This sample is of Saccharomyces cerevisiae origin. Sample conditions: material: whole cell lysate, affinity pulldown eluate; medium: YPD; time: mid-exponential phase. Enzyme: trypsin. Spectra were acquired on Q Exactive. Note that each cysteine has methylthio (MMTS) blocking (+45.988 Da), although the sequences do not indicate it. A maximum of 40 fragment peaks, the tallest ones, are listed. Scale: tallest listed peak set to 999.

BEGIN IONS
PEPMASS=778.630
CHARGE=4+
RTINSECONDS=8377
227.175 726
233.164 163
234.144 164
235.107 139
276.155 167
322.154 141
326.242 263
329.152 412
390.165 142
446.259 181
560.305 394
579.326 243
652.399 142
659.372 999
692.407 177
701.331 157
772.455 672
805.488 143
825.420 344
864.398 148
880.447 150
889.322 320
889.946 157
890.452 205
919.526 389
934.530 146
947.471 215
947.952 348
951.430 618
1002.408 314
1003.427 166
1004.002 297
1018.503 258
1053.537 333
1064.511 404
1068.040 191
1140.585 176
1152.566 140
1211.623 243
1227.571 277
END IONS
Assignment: MSPYELVQHKEESDEIGGYFIVNGIEK - weak, 60%
Precursor neutral mass: 3110.491 Da
Matched peaks: y2+ = 276.155, internal PYE = 390.165, y4+ = 446.259, y5+ = 560.305, y6+ = 659.372, y7+ = 772.455, y8+ = 919.526